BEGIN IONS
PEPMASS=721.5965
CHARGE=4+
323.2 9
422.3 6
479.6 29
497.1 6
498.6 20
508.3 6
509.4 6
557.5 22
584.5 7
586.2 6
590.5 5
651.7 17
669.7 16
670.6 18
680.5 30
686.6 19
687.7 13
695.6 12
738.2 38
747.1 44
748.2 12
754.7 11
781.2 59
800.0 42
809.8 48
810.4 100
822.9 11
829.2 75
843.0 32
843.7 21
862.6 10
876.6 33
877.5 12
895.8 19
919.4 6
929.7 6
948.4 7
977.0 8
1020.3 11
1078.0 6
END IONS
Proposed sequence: QATVSWD[+57.0215]SGGSDEAPPKPSRPGYPSPR (speculative) or QATVSWDSGGSDEAPPK[+57.0215]PSRPGYPSPR (speculative) or [+57.0215]-QATVSWDSGGSDEAPPKPSRPGYPSPR (speculative) or QATVSWDSGGSDE[+57.0215]APPKPSRPGYPSPR (speculative)
Too few site-determining ions to place the modification firmly.
Neutral mass: 2882.357 Da
Peak assignments (best match):
y(8) 929.7
y(10) 2+ 557.5
y(13) 3+ 479.6
y(16) 3+ 584.5
y(18) 2+ 948.4
y(19) 2+ 977.0
y(19) 3+ 651.7
y(20) 2+ 1020.3
y(21) 3+ 738.2
y(22) 3+ 800.0
y(25) 3+ 895.8
b(23) 3+ 810.4
y(20) 3+ or b(13)-H2O 2+ 680.5

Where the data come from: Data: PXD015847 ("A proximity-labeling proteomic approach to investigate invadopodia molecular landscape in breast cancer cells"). The origin of the sample is Homo sapiens. Conditions of this sample: strain: MDA-MB-231; material: cells; extract: avidin pulldown of biotinylated proteins. The digest was prepared with trypsin. The instrument used was LTQ Orbitrap Velos. Fragment tolerance: 0.5 m/z.